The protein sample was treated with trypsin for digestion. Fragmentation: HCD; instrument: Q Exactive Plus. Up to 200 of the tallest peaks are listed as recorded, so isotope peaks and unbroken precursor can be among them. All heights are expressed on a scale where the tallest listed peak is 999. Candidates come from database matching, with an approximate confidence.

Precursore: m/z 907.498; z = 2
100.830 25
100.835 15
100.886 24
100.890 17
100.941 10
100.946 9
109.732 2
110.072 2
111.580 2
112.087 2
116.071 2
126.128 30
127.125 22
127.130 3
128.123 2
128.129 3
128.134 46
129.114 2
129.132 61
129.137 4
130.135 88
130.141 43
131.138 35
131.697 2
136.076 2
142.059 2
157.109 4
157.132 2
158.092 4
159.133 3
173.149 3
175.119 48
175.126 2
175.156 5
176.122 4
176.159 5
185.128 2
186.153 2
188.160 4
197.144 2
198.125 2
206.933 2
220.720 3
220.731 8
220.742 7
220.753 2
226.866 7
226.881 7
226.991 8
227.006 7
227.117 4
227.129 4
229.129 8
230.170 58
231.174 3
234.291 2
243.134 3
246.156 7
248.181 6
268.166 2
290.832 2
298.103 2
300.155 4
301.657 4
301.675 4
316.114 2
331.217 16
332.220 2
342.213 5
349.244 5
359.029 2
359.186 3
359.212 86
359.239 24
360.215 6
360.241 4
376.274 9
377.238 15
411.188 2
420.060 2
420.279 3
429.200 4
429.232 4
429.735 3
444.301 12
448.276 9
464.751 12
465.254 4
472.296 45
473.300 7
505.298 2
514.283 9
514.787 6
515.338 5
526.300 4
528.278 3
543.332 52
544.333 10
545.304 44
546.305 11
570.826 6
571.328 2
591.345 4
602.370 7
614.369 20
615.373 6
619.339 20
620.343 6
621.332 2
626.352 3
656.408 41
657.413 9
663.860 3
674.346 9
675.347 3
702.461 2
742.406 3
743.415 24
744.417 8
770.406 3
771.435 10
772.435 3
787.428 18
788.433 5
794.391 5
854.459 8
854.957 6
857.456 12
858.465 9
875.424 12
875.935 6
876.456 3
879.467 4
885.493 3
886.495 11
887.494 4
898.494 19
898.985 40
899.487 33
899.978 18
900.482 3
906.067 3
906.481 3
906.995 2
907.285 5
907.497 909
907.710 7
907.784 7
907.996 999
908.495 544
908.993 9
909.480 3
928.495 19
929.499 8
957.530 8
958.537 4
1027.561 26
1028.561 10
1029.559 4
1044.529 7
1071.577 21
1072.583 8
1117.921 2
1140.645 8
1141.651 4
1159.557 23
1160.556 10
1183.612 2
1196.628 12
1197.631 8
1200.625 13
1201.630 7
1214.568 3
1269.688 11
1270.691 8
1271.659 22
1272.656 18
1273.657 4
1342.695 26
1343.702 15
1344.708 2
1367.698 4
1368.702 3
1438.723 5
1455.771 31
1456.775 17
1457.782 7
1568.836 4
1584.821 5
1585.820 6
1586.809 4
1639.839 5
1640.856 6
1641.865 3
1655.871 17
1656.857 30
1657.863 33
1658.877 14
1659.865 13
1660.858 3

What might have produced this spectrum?
(tmt)-ELAAENAVLEGEIAR
Conf.: 99%

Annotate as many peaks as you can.
907.996 → precursor++ M+1
907.497 → precursor++
908.495 → precursor++ M+2
130.135 → tag reporter
359.212 → b1
129.132 → tag reporter
230.170 → whole tag
543.332 → b3
175.119 → y1
128.134 → tag reporter
472.296 → b2
545.304 → y5
130.141 → tag reporter
898.985 → precursor-NH3++
131.138 → tag reporter
899.487 → precursor-NH3++ M+1
126.128 → tag reporter
1027.561 → b8
1342.695 → y13
359.239 → y3
743.415 → b5
127.125 → tag reporter
1271.659 → y12
1071.577 → y10
614.369 → b4
928.495 → b7
898.494 → precursor-H2O++
1272.656 → y12 M+1
787.428 → y7
331.217 → a1
1343.702 → y13 M+1
1200.625 → y11
857.456 → b6
444.301 → a2
1269.688 → b10
546.305 → y5 M+1
886.495 → y8
1028.561 → b8 M+1
544.333 → b3 M+1
674.346 → y6
908.993 → precursor++ M+3
858.465 → b6 M+1
957.530 → y9
1072.583 → y10 M+1
1270.691 → b10 M+1
229.129 → y2-NH3
1140.645 → b9
744.417 → b5 M+1
929.499 → b7 M+1
1201.630 → y11 M+1
473.300 → b2 M+1
246.156 → y2
360.215 → b1 M+1
615.373 → b4 M+1
1438.723 → b12-NH3
788.433 → y7 M+1
342.213 → y3-NH3
515.338 → a3
129.137 → tag reporter
1141.651 → b9 M+1
1029.559 → b8 M+2
887.494 → y8 M+1
158.092 → y1-NH3
429.200 → LEGE internal
1568.836 → b13
176.122 → y1 M+1
1273.657 → y12 M+2
300.155 → LEG internal
958.537 → y9 M+1
360.241 → y3 M+1
157.109 → y1-H2O
675.347 → y6 M+1
128.129 → tag reporter
231.174 → whole tag M+1
770.406 → y7-NH3
127.130 → tag reporter
528.278 → y5-NH3
243.134 → LE internal
112.087 → R-NH3 immonium
1344.708 → y13 M+2
332.220 → a1 M+1
129.114 → R immonium
316.114 → EGE internal
157.132 → LA-CO internal
185.128 → LA internal
298.103 → EGE-H2O internal
128.123 → tag reporter

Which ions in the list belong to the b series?
b1, b2, b3, b4, b5, b6, b7, b8, b9, b10 and b13.

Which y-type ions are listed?
y1, y2, y3, y5, y6, y7, y8, y9, y10, y11, y12 and y13.

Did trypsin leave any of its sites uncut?
It has none.

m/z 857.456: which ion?
m/z 857.456 is b6: the first 6 residues (ELAAEN), charge 1+.